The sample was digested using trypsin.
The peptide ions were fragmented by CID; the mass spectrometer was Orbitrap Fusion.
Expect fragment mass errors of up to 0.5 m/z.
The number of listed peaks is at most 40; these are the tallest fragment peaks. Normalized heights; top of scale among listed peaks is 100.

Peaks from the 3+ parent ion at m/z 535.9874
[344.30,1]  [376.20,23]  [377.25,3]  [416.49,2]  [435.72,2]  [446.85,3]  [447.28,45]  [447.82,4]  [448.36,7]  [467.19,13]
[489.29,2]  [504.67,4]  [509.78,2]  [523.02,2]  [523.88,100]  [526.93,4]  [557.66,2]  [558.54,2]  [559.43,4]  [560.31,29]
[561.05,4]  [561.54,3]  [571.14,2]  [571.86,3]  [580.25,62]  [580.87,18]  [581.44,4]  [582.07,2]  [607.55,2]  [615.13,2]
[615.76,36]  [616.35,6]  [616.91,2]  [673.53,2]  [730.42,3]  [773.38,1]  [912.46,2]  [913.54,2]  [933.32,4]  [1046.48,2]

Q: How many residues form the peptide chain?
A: Residue count: 11.

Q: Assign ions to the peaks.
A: 523.88 (b8 2+), 580.25 (b9 2+), 447.28 (y2), 615.76 (b10 2+), 560.31 (y3), 376.20 (y1), 467.19 (b7 2+), 933.32 (b7), 377.25 (y1 iso1), 1046.48 (b8)

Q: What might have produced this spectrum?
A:
* [+229.1629]-DFAGAQNLLAK[+229.1629] (0.99)